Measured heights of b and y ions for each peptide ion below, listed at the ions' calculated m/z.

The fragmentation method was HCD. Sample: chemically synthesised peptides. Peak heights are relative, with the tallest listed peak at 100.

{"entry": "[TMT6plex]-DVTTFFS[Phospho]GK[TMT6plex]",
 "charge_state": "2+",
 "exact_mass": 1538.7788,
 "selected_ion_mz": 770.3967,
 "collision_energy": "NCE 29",
 "m_z": [1195.596,940.498,793.429,646.361,600.296,545.313,444.266,433.297,376.276,345.197],
 "height": [7,18,29,31,11,28,51,100,25,58],
 "assignment": ["y8","b6","b5","b4","y3","b3","b2","y2","y1","b1"]}

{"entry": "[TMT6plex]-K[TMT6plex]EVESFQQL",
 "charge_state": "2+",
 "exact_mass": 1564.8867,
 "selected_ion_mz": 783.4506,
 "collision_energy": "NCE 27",
 "m_z": [1306.741,1178.682,1031.614,944.582,815.539,717.903,716.471,653.874,622.320,589.845,587.428,535.287,516.310,472.794,388.219,260.160],
 "height": [13,9,5,7,4,100,3,64,1,15,3,1,8,12,5,11],
 "assignment": ["b7","b6","b5","b4","b3","b8++","b2","b7++","y5","b6++","b1","y4","b5++","b4++","y3","y2"]}

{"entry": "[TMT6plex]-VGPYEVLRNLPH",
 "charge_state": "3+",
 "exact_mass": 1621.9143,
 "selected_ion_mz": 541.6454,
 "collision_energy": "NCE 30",
 "m_z": [874.487,848.510,775.419,749.442,734.430,685.903,647.849,646.376,636.358,629.361,619.338,572.340,483.313,424.759,386.260,329.239,253.130,156.077],
 "height": [2,4,15,8,10,100,4,10,4,77,2,10,4,8,15,4,33,17],
 "assignment": ["b6","y7","b5","y6","b11++","b10++","y11++","b4","y5","b9++","y10++","b8++","b3","y7++","b2","b1","y2","y1"]}

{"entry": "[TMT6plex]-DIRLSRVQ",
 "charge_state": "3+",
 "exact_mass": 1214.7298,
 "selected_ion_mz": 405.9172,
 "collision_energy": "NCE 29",
 "m_z": [602.362,489.278,458.281,436.277,345.197,307.695,147.076],
 "height": [2,2,1,100,64,3,3],
 "assignment": ["y5","y4","b2","y7++","b1","b3++","y1"]}

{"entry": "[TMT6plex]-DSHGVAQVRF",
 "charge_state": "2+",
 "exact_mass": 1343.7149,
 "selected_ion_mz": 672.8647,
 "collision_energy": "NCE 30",
 "m_z": [1023.542,1000.532,924.474,913.500,796.415,776.441,725.378,626.310,620.352,590.325,569.288,512.275,462.740,432.229,398.711,345.197,322.187],
 "height": [10,62,18,25,17,45,18,18,25,100,27,27,59,24,14,93,12],
 "assignment": ["b8","y9","b7","y8","b6","y7","b5","b4","y5","b9++","b3","b8++","b7++","b2","b6++","b1","y2"]}

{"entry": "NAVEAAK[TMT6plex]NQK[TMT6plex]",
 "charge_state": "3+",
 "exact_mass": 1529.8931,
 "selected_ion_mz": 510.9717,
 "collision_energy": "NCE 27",
 "m_z": [673.414,623.880,618.377,559.358,523.840,504.334,488.321,414.198,376.276,285.156,186.087],
 "height": [36,100,27,40,16,16,22,11,28,57,35],
 "assignment": ["y8++","y7++","y3","y6++","y5++","y2","y4++","b4","y1","b3","b2"]}

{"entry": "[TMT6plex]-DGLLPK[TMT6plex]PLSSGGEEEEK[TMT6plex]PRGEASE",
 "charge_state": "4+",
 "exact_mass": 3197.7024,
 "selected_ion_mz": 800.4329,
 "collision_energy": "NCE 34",
 "m_z": [1732.819,1360.691,1286.169,1237.642,1231.648,1102.605,1059.013,1049.059,1010.487,984.538,953.945,952.178,920.017,910.429,866.913,857.782,855.496,851.146,838.402,818.795,790.974,762.464,745.348,733.953,725.440,690.437,680.849,648.295,646.921,628.387,616.328,590.379,551.806,541.852,515.303,402.219,345.197,306.130,235.092,148.060],
 "height": [2,2,9,2,2,5,34,4,6,7,15,7,8,7,6,33,10,2,3,19,6,3,30,4,2,9,16,2,17,63,19,2,28,100,61,15,26,1,9,8],
 "assignment": ["y14","y10","y20++","y19++","y9","y8","y18++","b16++","y17++","b15++","y16++","y23+++","b14++","y15++","y14++","y20+++","b13++","b18+++","y13++","b17+++","b12++","b11++","y7","b10++","b5","b9++","y10++","y6","b8++","b4","y9++","b7++","y8++","b6++","b3","b2","b1","y3","y2","y1"]}

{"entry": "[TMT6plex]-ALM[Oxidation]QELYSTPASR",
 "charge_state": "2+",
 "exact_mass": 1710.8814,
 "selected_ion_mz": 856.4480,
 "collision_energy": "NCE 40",
 "m_z": [1151.569,1023.511,931.512,894.468,818.428,781.384,689.385,618.321,561.327,531.289,430.241,414.291,333.188,301.207,262.151,175.119],
 "height": [13,11,5,24,11,15,5,14,8,11,50,44,2,100,7,52],
 "assignment": ["y10","y9","b6","y8","b5","y7","b4","y6","b3","y5","y4","b2","y3","b1","y2","y1"]}